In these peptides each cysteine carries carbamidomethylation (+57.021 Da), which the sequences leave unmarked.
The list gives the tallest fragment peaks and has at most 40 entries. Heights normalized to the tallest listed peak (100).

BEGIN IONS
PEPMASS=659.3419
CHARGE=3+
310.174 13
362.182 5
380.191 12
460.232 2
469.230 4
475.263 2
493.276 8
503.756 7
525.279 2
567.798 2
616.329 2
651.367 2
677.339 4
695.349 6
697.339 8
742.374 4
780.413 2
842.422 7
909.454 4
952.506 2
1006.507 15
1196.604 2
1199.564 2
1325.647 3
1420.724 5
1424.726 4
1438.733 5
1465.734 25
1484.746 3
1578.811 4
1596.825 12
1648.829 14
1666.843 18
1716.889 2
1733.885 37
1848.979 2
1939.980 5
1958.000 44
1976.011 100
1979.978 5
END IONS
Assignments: 310.174 -> y2, 651.367 -> y5, 780.413 -> y6, 909.454 -> y7, 1006.507 -> y8, 503.756 -> y8(2+), 567.798 -> y9(2+), 742.374 -> y11(2+), 1596.825 -> y12, 1733.885 -> y13, 616.329 -> y14(3+), 380.191 -> b3, 493.276 -> b4, 695.349 -> b5, 842.422 -> b6, 1196.604 -> b9, 1325.647 -> b10, 1438.733 -> b11, 1666.843 -> b13, 1465.734 -> y11-18, 1578.811 -> y12-18, 362.182 -> b3-18, 475.263 -> b4-18, 677.339 -> b5-18, 952.506 -> b7-18, 525.279 -> b8-18(2+), 1420.724 -> b11-18, 1648.829 -> b13-18, 1976.011 -> parent, 469.230 -> internal PEEL, 697.339 -> internal PEELID
Candidates:
#1 EIHLW(+15.99)FKPEELIDYK - very likely
Modified residues: oxidation on W5
Precursor mass error: -2.7 ppm
Matched intensity: 83%
Bond coverage: 12 of 14
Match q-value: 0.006
Observed mass: 1975.004 Da

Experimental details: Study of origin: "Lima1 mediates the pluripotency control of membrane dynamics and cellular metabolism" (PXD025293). This sample is of Mus musculus origin. Experimental condition: treatment: proximity-dependent biotinylation of Lima1 interactors; extract: anti-biotin antibody enrichment of biotinylated peptides. Proteins were subjected to digestion with trypsin. Mass spectrometer: timsTOF Pro. Processing: isotope clusters collapsed and converted to charge 1; other peaks left as measured.